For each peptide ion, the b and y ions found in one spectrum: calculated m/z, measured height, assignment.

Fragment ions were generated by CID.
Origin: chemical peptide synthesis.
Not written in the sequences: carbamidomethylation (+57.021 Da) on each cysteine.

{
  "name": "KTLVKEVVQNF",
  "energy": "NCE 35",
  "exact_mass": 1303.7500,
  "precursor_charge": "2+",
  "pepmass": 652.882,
  "mz": [230.150, 280.129, 343.234, 399.758, 408.188, 442.302, 449.292, 481.769, 507.256, 513.321, 538.311, 570.397, 588.835, 606.325, 699.440, 735.367, 798.508, 863.462, 897.577, 962.531, 1025.635, 1075.615, 1139.678, 1176.662],
  "intensity": [5, 26, 6, 2, 17, 31, 3, 2, 15, 14, 3, 100, 5, 5, 12, 7, 45, 31, 70, 16, 60, 23, 1, 40],
  "assignment": ["b2", "y2", "b3", "b7^2", "y3", "b4", "b8^2", "y8^2", "y4", "b9^2", "y9^2", "b5", "y10^2", "y5", "b6", "y6", "b7", "y7", "b8", "y8", "b9", "y9", "b10", "y10"]
}

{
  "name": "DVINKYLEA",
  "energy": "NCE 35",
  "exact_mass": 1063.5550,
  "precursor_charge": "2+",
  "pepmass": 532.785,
  "mz": [215.103, 219.098, 328.187, 332.182, 423.740, 425.737, 442.230, 475.271, 488.261, 495.245, 570.325, 623.340, 733.388, 737.383, 846.472, 850.467, 975.515],
  "intensity": [22, 9, 10, 4, 5, 24, 4, 1, 100, 6, 5, 5, 17, 30, 41, 47, 8],
  "assignment": ["b2", "y2", "b3", "y3", "b7^2", "y7^2", "b4", "y8^2", "b8^2", "y4", "b5", "y5", "b6", "y6", "b7", "y7", "b8"]
}

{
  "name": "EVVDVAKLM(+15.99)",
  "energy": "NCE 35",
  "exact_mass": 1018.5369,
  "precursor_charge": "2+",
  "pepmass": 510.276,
  "mz": [229.118, 328.187, 346.686, 396.220, 407.232, 443.214, 445.754, 478.269, 542.282, 577.338, 613.319, 692.365, 791.433, 890.502],
  "intensity": [7, 3, 1, 31, 14, 2, 3, 100, 3, 16, 3, 40, 23, 6],
  "assignment": ["b2", "b3", "y6^2", "y7^2", "y3", "b4", "y8^2", "y4", "b5", "y5", "b6", "y6", "y7", "y8"]
}

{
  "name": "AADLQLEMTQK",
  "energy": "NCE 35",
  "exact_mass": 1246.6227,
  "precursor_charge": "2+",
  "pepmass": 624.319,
  "mz": [258.108, 275.171, 371.193, 376.219, 439.226, 495.768, 499.251, 507.260, 553.282, 588.800, 612.335, 636.302, 741.378, 749.386, 872.418, 877.445, 973.466, 990.529, 1101.525, 1105.556],
  "intensity": [31, 6, 23, 54, 4, 7, 35, 58, 18, 4, 41, 71, 43, 100, 46, 78, 14, 20, 19, 17],
  "assignment": ["b3", "y2", "b4", "y3", "y7^2", "y8^2", "b5", "y4", "y9^2", "y10^2", "b6", "y5", "b7", "y6", "b8", "y7", "b9", "y8", "b10", "y9"]
}

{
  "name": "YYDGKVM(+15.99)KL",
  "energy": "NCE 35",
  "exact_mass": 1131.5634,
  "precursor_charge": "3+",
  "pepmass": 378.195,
  "mz": [132.102, 253.654, 260.197, 314.142, 317.701, 327.134, 346.212, 363.676, 403.726, 437.194, 442.161, 485.257, 499.182, 501.242, 506.301, 873.381],
  "intensity": [7, 2, 5, 7, 1, 14, 33, 31, 100, 15, 8, 71, 2, 33, 5, 2],
  "assignment": ["y1", "y4^2", "y2", "b5^2", "y5^2", "b2", "y6^2", "b6^2", "y7^2", "b7^2", "b3", "y8^2", "b4", "b8^2", "y4", "b7"]
}

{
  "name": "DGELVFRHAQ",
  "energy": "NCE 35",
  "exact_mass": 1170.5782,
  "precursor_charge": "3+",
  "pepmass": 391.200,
  "mz": [147.076, 173.056, 218.114, 256.140, 302.098, 329.675, 355.172, 379.209, 409.214, 415.182, 435.751, 477.743, 500.272, 511.274, 513.262, 514.251, 528.783, 658.342],
  "intensity": [20, 5, 3, 12, 7, 32, 57, 84, 2, 3, 100, 9, 42, 3, 12, 13, 49, 3],
  "assignment": ["y1", "b2", "y2", "y4^2", "b3", "y5^2", "y3", "y6^2", "b7^2", "b4", "y7^2", "b8^2", "y8^2", "y4", "b9^2", "b5", "y9^2", "y5"]
}

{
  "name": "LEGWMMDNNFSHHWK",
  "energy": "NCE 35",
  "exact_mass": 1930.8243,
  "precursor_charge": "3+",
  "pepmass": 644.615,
  "mz": [243.134, 300.155, 486.235, 535.252, 592.765, 617.275, 658.285, 723.806, 816.845, 845.356, 909.877],
  "intensity": [6, 1, 2, 2, 1, 2, 5, 13, 6, 100, 12],
  "assignment": ["b2", "b3", "b4", "y8^2", "y9^2", "b5", "y10^2", "y11^2", "y12^2", "y13^2", "y14^2"]
}

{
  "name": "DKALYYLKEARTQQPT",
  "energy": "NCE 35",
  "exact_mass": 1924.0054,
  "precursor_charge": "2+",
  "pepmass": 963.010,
  "mz": [315.166, 428.250, 574.283, 586.325, 591.314, 598.322, 667.857, 676.372, 726.896, 730.384, 749.388, 754.377, 790.925, 801.421, 805.930, 841.449, 854.954, 867.461, 903.481, 905.497, 930.464, 995.556, 1058.559, 1124.599, 1171.643, 1195.636, 1334.706, 1351.737, 1452.785, 1497.770, 1580.843, 1610.854, 1708.902],
  "intensity": [2, 3, 2, 1, 9, 2, 2, 2, 3, 17, 3, 15, 7, 33, 6, 13, 100, 25, 18, 34, 49, 10, 39, 11, 27, 13, 34, 10, 5, 17, 10, 3, 8],
  "assignment": ["b3", "b4", "y5", "y10^2", "b5", "b10^2", "y11^2", "b11^2", "b12^2", "y6", "y12^2", "b6", "b13^2", "y7", "y13^2", "y14^2", "b14^2", "b7", "b15^2", "y15^2", "y8", "b8", "y9", "b9", "y10", "b10", "y11", "b11", "b12", "y12", "b13", "y13", "b14"]
}

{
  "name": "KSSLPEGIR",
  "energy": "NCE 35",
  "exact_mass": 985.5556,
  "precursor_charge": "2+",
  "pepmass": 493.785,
  "mz": [175.119, 216.134, 237.637, 286.164, 288.203, 345.224, 386.222, 416.250, 429.738, 474.267, 571.320, 642.346, 684.404, 699.367, 771.436, 812.451, 858.468],
  "intensity": [4, 7, 1, 7, 2, 19, 1, 12, 2, 3, 93, 11, 12, 2, 42, 5, 100],
  "assignment": ["y1", "b2", "y4^2", "y5^2", "y2", "y3", "y7^2", "b4", "y8^2", "y4", "y5", "b6", "y6", "b7", "y7", "b8", "y8"]
}

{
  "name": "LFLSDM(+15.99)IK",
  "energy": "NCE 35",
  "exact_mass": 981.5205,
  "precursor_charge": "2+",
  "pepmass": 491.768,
  "mz": [261.160, 261.633, 361.691, 374.244, 407.232, 435.225, 461.276, 522.259, 576.303, 609.291, 722.375, 723.338, 836.422, 869.444],
  "intensity": [39, 5, 3, 9, 2, 3, 3, 5, 1, 30, 100, 35, 2, 5],
  "assignment": ["b2", "y4^2", "y6^2", "b3", "y3", "y7^2", "b4", "y4", "b5", "y5", "y6", "b6", "b7", "y7"]
}

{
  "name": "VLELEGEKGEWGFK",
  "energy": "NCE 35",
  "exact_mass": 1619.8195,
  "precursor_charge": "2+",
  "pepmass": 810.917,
  "mz": [294.181, 342.202, 351.203, 426.224, 455.286, 519.256, 537.282, 583.777, 584.329, 640.320, 641.350, 664.330, 666.325, 704.841, 723.346, 737.864, 761.383, 770.393, 851.441, 898.488, 955.509, 980.484, 1037.505, 1084.552, 1166.548, 1270.631, 1279.632, 1327.653, 1408.674, 1474.721],
  "intensity": [4, 13, 11, 3, 5, 8, 45, 5, 7, 54, 4, 4, 6, 73, 53, 3, 38, 13, 34, 3, 4, 12, 100, 40, 49, 9, 23, 7, 19, 10],
  "assignment": ["y2", "b3", "y3", "y7^2", "b4", "y9^2", "y4", "y10^2", "b5", "y11^2", "b6", "b12^2", "y5", "y12^2", "y6", "b13^2", "y13^2", "b7", "y7", "b8", "b9", "y8", "y9", "b10", "y10", "b11", "y11", "b12", "y12", "b13"]
}

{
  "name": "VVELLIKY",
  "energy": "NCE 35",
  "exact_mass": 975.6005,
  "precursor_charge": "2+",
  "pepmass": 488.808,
  "mz": [182.081, 199.144, 310.176, 328.187, 398.271, 423.260, 439.273, 441.271, 536.344, 554.355, 649.428, 667.439, 778.471, 795.534, 877.539],
  "intensity": [63, 15, 17, 6, 54, 16, 13, 9, 10, 23, 9, 80, 40, 100, 2],
  "assignment": ["y1", "b2", "y2", "b3", "b7^2", "y3", "y7^2", "b4", "y4", "b5", "y5", "b6", "y6", "b7", "y7"]
}

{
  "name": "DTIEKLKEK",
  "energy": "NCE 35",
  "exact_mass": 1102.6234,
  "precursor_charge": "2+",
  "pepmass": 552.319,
  "mz": [217.082, 276.155, 330.166, 404.250, 444.282, 459.209, 479.266, 494.806, 517.334, 587.304, 645.429, 700.388, 774.472, 828.483, 887.556, 957.525],
  "intensity": [9, 13, 4, 15, 47, 11, 4, 100, 26, 4, 34, 21, 49, 15, 17, 21],
  "assignment": ["b2", "y2", "b3", "y3", "y7^2", "b4", "b8^2", "y8^2", "y4", "b5", "y5", "b6", "y6", "b7", "y7", "b8"]
}